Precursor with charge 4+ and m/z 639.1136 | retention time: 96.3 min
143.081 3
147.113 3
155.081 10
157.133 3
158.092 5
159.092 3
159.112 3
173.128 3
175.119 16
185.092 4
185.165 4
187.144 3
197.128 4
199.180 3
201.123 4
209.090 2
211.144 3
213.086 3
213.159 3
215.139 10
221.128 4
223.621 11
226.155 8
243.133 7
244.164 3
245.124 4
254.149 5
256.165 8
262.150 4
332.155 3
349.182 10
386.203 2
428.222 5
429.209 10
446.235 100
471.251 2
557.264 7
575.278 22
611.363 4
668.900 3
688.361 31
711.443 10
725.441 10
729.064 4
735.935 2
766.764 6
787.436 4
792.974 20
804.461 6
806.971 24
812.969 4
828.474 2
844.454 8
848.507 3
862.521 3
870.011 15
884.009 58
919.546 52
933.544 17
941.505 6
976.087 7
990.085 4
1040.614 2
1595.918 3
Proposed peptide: AALLTGRLPVRMGLYPGVLEPSSR
Confidence: 99%
Next best: nothing close
Mods: none | Chemical formula: C114H193N33O31S | Calculated mass: 2552.4261 Da | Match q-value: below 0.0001 | Source protein: Arylsulfatase A (ARSA, F7CJW5) | Neutral mass: 2552.425 Da | Order taken from the database: T5-G13
Peak identities: 446.24 (y(4)), 884.01 (b(17)^2), 688.36 (y(6)), 806.97 (b(15)^2), 575.28 (y(5)), 933.54 (b(18)^2), 175.12 (y(1)), 223.62 (y(4)^2), 725.44 (b(14)^2), 349.18 (y(3)), 429.21 (y(4)-NH3), 155.08 (internal PG), 215.14 (internal LT), 844.45 (y(8)), 256.17 (b(3)), 557.26 (y(5)-H2O), 243.13 (internal LE), 804.46 (y(22)^3), 766.76 (y(21)^3), 941.51 (y(9)), 254.15 (internal PGV), 428.22 (y(4)-H2O), 158.09 (y(1)-NH3), 185.09 (internal PS), 185.17 (internal VL-CO), 245.12 (y(2)-NH3), 990.09 (b(19)^2), 197.13 (internal PV), 787.44 (y(7)), 729.06 (y(20)^3), 262.15 (y(2)), 143.08 (b(2)), 211.14 (internal LP), 332.16 (y(3)-NH3), 668.90 (b(13)^2), 187.14 (internal LT-CO), 1595.92 (b(15)-NH3), 213.16 (internal VL), 471.25 (y(9)^2)

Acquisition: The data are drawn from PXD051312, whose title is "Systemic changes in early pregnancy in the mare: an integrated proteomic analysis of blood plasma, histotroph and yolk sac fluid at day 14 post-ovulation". Taxonomy: Equus caballus. Plasma lysed in Na2CO3 with inhibitors, sonicated, urea/thiourea denatured, reduced (DTT), alkylated (iodoacetamide), Lys-C/trypsin digested, lipids precipitated with formic acid, desalted; processed in batches of 12; LC-MS/MS on Orbitrap (Exactive Plus / Exploris 480). The protease used was trypsin. Fragmentation | HCD.